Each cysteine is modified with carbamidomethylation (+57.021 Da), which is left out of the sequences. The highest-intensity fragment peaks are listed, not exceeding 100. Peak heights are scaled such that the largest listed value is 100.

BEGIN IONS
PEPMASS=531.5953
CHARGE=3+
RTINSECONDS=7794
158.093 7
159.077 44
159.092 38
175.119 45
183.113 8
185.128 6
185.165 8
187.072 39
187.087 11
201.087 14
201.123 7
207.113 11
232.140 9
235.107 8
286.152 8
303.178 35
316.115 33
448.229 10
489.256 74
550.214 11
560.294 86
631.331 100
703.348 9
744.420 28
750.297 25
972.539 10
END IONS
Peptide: DAEYAAEVIAAWAGR (confidence 99%)
Calculated mass: 1591.7631 Da
Precursor mass error: +0.6 ppm
Intensity explained: 92%
Bonds covered: 12 of 14
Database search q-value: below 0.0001
Protein match: OsmC-like family protein (SPO2301, Q5LR31)
Organism: Ruegeria pomeroyi
Measured neutral mass: 1591.764 Da
Order not fixed by the main ion series: D1-A2, Y4-A5
Peaks accounted for: 158.093 is y1-NH3, 159.077 is a2, 159.092 is W immonium, 175.119 is y1, 185.128 is int(IA), 187.072 is b2, 201.087 is int(AE), 207.113 is int(YA-CO), 232.140 is y2, 235.107 is int(YA), 286.152 is y3-NH3, 303.178 is y3, 316.115 is b3, 489.256 is y4, 550.214 is b5, 560.294 is y5, 631.331 is y6, 744.420 is y7, 750.297 is b7, 972.539 is y9

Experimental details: The study covers Alteromonas macleodii and Ruegeria pomeroyi DSS-3. Enzymatic digestion was performed using trypsin. Analysis was carried out on Orbitrap Fusion.